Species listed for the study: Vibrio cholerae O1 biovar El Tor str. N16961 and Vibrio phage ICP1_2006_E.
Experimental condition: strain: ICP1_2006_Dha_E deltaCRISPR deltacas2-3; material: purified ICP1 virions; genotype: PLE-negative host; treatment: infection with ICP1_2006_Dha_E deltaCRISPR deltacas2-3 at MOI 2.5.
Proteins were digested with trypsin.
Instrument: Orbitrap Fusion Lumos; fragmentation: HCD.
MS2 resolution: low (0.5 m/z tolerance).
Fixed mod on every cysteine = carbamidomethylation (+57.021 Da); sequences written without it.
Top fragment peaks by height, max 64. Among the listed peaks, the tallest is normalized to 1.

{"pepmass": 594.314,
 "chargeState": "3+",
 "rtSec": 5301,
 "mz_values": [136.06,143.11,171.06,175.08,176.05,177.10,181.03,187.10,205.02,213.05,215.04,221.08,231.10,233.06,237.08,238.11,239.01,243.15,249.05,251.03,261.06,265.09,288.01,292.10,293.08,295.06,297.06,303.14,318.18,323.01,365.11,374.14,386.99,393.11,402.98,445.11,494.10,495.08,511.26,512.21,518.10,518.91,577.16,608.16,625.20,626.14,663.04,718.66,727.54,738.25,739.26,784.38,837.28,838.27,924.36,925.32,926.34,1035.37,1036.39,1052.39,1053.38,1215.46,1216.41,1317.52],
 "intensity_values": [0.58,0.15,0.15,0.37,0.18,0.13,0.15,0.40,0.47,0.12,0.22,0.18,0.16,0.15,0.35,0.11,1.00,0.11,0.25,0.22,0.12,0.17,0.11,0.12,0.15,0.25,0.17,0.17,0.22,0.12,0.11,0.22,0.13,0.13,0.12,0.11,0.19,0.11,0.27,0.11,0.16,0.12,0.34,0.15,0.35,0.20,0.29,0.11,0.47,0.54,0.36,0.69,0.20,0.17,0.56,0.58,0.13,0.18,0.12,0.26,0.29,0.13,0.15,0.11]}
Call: FGLFTYQSVLNHAQR [very strong]
Modifications: none
Molecular formula: C82H121N23O22
Calculated mass: 1779.9057 Da
Bonds covered: 12 of 14
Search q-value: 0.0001
Precursor neutral mass: 1779.920 Da
Labelled peaks:
136.06  immonium Y
175.08  y1
205.02  b2
303.14  y2
318.18  b3
374.14  y3
494.10  y4-NH3
511.26  y4
512.21  y4 iso1
608.16  y10++ or y5-NH3
625.20  y5
738.25  y6
837.28  y7
924.36  y8
1052.39  y9
1215.46  y10